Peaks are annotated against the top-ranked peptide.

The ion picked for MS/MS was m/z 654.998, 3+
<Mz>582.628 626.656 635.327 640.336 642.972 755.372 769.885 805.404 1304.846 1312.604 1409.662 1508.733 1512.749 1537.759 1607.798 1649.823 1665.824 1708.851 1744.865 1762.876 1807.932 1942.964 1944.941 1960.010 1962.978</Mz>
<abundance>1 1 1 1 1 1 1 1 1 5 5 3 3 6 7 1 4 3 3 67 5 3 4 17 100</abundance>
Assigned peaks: 1409.662 [y12]; 1537.759 [y13]; 1665.824 [y14]; 1762.876 [y15]; 635.327 [b11 2+]; 1512.749 [b13]; 805.404 [b14 2+]; 1708.851 [b15]; 1807.932 [b16]; 1744.865 [y15-H2O]; 1962.978 [prec]
Proposed sequence: SLPQKSQRTQDENPVVH
Estimated confidence: high
PTMs: none | Monoisotopic mass: 1961.9919 Da | Bonds covered: 9 of 16 | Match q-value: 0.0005 | Source protein: Myelin basic protein (Mbp, P02688) | Residues: 96-112 | Organism: Rattus norvegicus

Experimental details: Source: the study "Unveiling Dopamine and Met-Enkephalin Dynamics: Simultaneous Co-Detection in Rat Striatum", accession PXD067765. Source species: Rattus norvegicus. The sample: material: striatal slice releasate; extract: C18 microbead capture. No protease step here; the peptides were measured undigested. Instrument: timsTOF Pro 2.